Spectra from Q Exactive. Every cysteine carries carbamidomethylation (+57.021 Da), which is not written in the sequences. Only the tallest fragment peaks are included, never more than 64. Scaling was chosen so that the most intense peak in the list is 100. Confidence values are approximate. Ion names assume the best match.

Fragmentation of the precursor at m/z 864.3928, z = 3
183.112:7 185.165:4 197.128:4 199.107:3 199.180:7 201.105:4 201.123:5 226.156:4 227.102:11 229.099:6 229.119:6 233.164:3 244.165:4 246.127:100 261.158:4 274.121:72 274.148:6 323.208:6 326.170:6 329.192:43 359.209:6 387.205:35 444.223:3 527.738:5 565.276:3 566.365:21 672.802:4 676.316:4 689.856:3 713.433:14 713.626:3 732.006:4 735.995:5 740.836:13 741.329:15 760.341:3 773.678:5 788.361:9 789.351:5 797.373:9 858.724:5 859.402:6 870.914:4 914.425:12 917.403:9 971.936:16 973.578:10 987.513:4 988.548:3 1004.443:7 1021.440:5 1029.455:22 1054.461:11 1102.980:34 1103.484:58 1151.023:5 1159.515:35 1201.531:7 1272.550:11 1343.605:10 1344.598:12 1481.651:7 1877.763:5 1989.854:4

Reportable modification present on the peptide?
None to report.

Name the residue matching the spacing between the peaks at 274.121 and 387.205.
That is a gap of 113.084, so it matches leucine or isoleucine (L/I) (residue mass 113.084).

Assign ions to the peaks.
y3: 329.192
y4: 444.223
y8: 788.361
y9: 917.403
y10: 1054.461
y10²⁺: 527.738
y11: 1201.531
y12: 1272.550
y13: 1343.605
y14²⁺: 740.836
y15²⁺: 797.373
y16²⁺: 870.914
y17²⁺: 914.425
y18²⁺: 971.936
y19²⁺: 1029.455
y20²⁺: 1102.980
y21²⁺: 1159.515
b2: 274.121
b3: 387.205
y21-NH3²⁺: 1151.023
b13-H2O²⁺: 760.341
a2: 246.127
a3: 359.209
p-NH3³⁺: 858.724
internal LF-CO: 233.164
internal LF: 261.158
y14²⁺ 13C: 741.329
y8 13C: 789.351
y20²⁺ 13C: 1103.484
y13 13C: 1344.598

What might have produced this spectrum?
CLLFDDSFLHAAFHEGSAEDGPR
Estimated probability: 99%
Not ruled out: none found

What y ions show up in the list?
y3, y4, y8, y9, y10, y11, y12, y13, y14, y15, y16, y17, y18, y19, y20 and y21.